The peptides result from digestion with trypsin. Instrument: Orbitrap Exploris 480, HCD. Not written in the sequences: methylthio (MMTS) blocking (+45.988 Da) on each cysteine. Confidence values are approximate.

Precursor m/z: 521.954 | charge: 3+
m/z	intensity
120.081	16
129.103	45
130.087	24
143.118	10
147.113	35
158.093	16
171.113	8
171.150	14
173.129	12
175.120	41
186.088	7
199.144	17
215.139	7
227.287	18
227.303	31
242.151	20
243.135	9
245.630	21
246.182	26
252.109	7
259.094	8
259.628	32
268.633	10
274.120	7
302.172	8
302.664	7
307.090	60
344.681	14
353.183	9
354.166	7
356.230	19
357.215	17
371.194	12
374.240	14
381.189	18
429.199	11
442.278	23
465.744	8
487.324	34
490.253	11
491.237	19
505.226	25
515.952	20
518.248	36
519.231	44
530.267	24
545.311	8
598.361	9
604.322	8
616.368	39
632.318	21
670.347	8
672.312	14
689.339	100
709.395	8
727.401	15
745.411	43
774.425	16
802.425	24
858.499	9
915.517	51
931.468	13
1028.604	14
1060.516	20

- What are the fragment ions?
  m/z 147.113: y1
m/z 246.182: y2
m/z 374.240: y3
m/z 487.324: y4
m/z 616.368: y5
m/z 745.411: y6
m/z 858.499: y7
m/z 915.517: y8
m/z 1028.604: y9
m/z 186.088: b2
m/z 268.633: b5++
m/z 129.103: y1-H2O
m/z 130.087: y1-NH3
m/z 356.230: y3-H2O
m/z 357.215: y3-NH3
m/z 598.361: y5-H2O
m/z 727.401: y6-H2O
m/z 709.395: y13-H2O++
m/z 381.189: b4-H2O
m/z 518.248: b5-H2O
m/z 519.231: b5-NH3
m/z 259.628: b5-H2O++
m/z 632.318: b6-NH3
m/z 689.339: b7-NH3
m/z 344.681: b7-H2O++
m/z 802.425: b8-NH3
m/z 931.468: b9-NH3
m/z 465.744: b9-H2O++
m/z 1060.516: b10-NH3
m/z 530.267: b10-H2O++
m/z 158.093: a2
m/z 515.952: p-H2O+++
m/z 143.118: LG-CO internal
m/z 171.113: LG internal
m/z 215.139: LE-CO internal
m/z 242.151: IQ internal
m/z 243.135: LE internal
m/z 252.109: NH internal
m/z 259.094: EE internal
m/z 353.183: EIQ-H2O internal
m/z 371.194: EIQ internal
m/z 429.199: GLEE internal

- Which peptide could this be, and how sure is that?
  QGVNHLGLEEIQVK
Certainty: 0.99
Not ruled out: -

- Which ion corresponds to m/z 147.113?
  m/z 147.113 is identified as y1, representing the last residue (K), charge 1+.